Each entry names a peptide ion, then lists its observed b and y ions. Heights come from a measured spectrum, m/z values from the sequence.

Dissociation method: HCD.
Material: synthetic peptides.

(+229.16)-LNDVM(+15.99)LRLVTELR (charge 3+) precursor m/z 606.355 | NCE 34
175.119:25 (y1)
288.203:100 (y2)
343.254:4 (b1)
500.319:4 (y8 2+)
518.293:8 (y4)
544.310:4 (b7 2+)
572.324:58 (b3)
617.362:8 (y5)
623.371:33 (y10 2+)
671.393:8 (b4)
730.446:8 (y6)
765.432:46 (b11 2+)
821.974:8 (b12 2+)

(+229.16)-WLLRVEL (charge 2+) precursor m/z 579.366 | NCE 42
132.102:11 (y1)
399.763:47 (b4 2+)
416.250:47 (b1)
449.297:5 (b5 2+)
513.819:13 (b6 2+)
516.314:12 (y4)
529.334:100 (b2)
629.398:27 (y5)
642.418:38 (b3)
742.482:27 (y6)

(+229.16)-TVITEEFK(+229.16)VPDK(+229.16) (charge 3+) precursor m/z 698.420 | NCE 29
331.218:14 (b1)
376.276:62 (y1)
430.286:16 (b2)
491.303:2 (y2)
522.845:9 (y5 2+)
543.370:14 (b3)
588.355:78 (y3)
596.379:33 (y6 2+)
644.418:4 (b4)
660.900:15 (y7 2+)
687.424:20 (y4)
703.918:68 (b8 2+)
725.421:7 (y8 2+)
753.453:100 (b9 2+)
773.461:9 (b5)
775.945:20 (y9 2+)
832.487:15 (y10 2+)
859.492:53 (b11 2+)
882.021:16 (y11 2+)
902.503:12 (b6)
1049.572:2 (b7)

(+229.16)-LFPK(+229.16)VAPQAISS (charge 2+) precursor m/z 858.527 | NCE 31
193.082:2 (y2)
343.254:16 (b1)
490.323:18 (b2)
557.873:41 (b6 2+)
602.314:10 (y6)
606.399:3 (b7 2+)
670.429:53 (b8 2+)
673.352:3 (y7)
705.947:100 (b9 2+)
762.489:71 (b10 2+)
806.005:30 (b11 2+)
944.633:4 (b4)
1043.702:8 (b5)
1114.739:17 (b6)
1226.731:11 (y10)
1339.850:2 (b8)
1373.799:6 (y11)
1410.887:2 (b9)